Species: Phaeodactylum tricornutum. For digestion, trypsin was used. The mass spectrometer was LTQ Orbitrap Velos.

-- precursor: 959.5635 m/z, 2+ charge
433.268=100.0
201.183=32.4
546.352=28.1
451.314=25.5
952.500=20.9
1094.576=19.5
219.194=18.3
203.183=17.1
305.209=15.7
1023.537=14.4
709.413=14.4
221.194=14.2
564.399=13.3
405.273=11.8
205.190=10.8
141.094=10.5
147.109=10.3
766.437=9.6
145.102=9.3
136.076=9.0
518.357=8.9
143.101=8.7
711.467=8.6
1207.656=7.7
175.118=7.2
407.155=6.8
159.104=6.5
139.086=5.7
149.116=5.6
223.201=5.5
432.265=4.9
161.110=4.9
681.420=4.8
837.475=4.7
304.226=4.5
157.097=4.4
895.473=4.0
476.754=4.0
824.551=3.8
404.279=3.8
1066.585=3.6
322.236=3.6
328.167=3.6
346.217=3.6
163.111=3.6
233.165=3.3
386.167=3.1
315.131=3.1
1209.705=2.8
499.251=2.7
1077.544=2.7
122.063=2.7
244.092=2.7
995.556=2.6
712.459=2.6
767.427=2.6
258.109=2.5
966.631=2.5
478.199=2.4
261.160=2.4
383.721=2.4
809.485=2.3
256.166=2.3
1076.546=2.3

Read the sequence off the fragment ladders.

The precursor appears at m/z 959.5635 with charge 2+; its neutral mass is 1917.112 Da.

y ions: C-terminus first, starting mass water plus a proton (19.018):
y1 451.314: +432.296 = K(+304.21)
y2 564.399: +113.085 = L/I
y3 711.467: +147.068 = F
y4 824.551: +113.084 = L/I
y6 966.631: +142.080 = a mass that would fit A + A
y? 1209.705: +243.074 = maybe D + Q, or E + N; order not shown
Last y ion to whole peptide (MH+): 708.41 = a gap (residues unknown)

b series read N-terminus first; origin at a proton (1.007):
b1 433.268: +432.261 = Q with the terminal +304.21
b2 546.352: +113.084 = L/I
b3 709.413: +163.061 = Y
b4 766.437: +57.024 = G
b5 837.475: +71.038 = A
b6 952.500: +115.025 = D
b7 1023.537: +71.037 = A
b8 1094.576: +71.039 = A
b9 1207.656: +113.080 = L/I
Spacing between the final b ion and MH+ minus water: 692.45 = a gap (residues unknown)

The peptide matched here is [iTRAQ8plex]-QIYGADAALFLK[iTRAQ8plex]; its mass is calculated as 1917.119 Da. These steps cannot tell L from I.

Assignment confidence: 0.99
Peaks accounted for: 451.314 y1+; 564.399 y2+; 711.467 y3+; 824.551 y4+; 966.631 y6+; 1209.705 y9+; 433.268 b1+; 546.352 b2+; 709.413 b3+; 766.437 b4+; 837.475 b5+; 952.500 b6+; 1023.537 b7+; 1094.576 b8+; 1207.656 b9+; 1077.544 b8-NH3+; 405.273 a1+; 518.357 a2+; 681.420 a3+; 1066.585 a8+; 233.165 LF-CO internal; 244.092 GAD internal; 256.166 AAL internal; 258.109 ADA internal; 261.160 LF internal; 315.131 GADA internal; 407.155 YGAD internal; 136.076 Imm-Y; 305.209 tag ion